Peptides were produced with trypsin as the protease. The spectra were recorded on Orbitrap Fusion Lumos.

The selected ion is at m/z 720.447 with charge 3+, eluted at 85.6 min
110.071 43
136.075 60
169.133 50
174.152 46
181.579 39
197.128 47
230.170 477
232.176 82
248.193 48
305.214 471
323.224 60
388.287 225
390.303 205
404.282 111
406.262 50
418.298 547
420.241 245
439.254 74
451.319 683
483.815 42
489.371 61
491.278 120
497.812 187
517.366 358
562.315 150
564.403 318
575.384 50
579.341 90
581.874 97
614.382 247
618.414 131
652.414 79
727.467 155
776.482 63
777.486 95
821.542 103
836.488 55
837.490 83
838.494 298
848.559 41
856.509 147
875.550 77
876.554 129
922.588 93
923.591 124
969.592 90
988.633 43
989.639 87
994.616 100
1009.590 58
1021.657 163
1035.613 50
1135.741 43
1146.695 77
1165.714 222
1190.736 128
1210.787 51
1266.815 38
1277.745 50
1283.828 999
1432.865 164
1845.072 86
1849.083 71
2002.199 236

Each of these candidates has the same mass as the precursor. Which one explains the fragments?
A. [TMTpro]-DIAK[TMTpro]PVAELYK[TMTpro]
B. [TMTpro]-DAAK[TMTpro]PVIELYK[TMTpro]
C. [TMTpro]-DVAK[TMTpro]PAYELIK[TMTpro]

It's B: [TMTpro]-DAAK[TMTpro]PVIELYK[TMTpro].

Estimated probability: 0.99
Peak assignments:
Y immonium	136.075
tag ion	305.214
b1+	420.241
int(PVIE)	439.254
y1+	451.319
b2+	491.278
b4++	497.812
b3+	562.315
int(AAK[TMTpro])	575.384
y2+	614.382
b7++	652.414
y3+	727.467
y4-H2O+	838.494
y4+	856.509
y5+	969.592
b4+	994.616
y7+	1165.714
b6+	1190.736
b8+	1432.865